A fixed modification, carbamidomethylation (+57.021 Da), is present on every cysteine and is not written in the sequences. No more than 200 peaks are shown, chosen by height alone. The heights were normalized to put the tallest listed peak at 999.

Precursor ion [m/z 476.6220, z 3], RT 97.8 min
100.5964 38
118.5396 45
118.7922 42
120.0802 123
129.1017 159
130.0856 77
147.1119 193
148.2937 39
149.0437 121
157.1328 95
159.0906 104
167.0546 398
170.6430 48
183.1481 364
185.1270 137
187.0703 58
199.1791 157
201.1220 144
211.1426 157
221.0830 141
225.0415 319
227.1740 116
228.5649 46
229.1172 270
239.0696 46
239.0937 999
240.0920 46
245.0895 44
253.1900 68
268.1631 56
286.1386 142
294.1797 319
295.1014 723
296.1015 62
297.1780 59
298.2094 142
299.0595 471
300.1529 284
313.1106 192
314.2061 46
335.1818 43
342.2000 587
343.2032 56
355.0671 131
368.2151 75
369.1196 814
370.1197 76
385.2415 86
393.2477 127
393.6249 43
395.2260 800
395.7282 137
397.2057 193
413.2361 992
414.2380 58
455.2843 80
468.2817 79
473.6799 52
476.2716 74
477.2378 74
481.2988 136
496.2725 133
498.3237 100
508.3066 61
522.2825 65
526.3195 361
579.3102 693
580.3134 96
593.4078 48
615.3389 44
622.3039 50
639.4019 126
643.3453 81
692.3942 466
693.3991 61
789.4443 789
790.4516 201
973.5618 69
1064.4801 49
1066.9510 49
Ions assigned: y_1 (147.1119), y_2 (294.1797), y_3 (393.2477), y_5 (579.3102), y_6 (692.3942), y_7 (789.4443), y_7 2+ (395.2260), y_9 (973.5618), b_2 (229.1172), b_3 (342.2000), b_4 (455.2843), b_5 (526.3195), b_6 (639.4019), y_1-H2O (129.1017), y_1-NH3 (130.0856), b_5-H2O (508.3066), a_2 (201.1220), a_3 (314.2061), a_5 (498.3237), internal PLG (268.1631), internal GEV (286.1386), internal LIA (298.2094), internal LGE (300.1529), internal PLGE (397.2057), internal DLIA (413.2361), internal PLGEV (496.2725), internal PLGEVF (643.3453), imm. F (120.0802), b_3 M+1 (343.2032), y_7 2+ M+1 (395.7282), internal DLIA M+1 (414.2380), y_5 M+1 (580.3134), y_6 M+1 (693.3991), y_7 M+1 (790.4516)
ID: IDLIALPLGEVFK - 0.99
PTMs: none; Molecular formula: C69H114N14O18; Monoisotopic mass: 1426.8436 Da; Explained intensity: 54%; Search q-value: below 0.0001; Observed mass: 1426.844 Da; Stretches of unproven order: I1-D2, G9-E10

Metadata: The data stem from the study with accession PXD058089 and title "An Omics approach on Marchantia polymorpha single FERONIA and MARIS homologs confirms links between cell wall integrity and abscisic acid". Sample organism: Marchantia polymorpha. The sample: run type: fraction series; material: thallus with rhizoids; pooled conditions: Tak-1, Tak-2, Mpfer-1, Mpmri-1; extract: strong cation exchange fractionation; fraction: SCX fraction 8. Protein digestion was performed with trypsin. Instrument: Q Exactive Plus; fragmentation: HCD.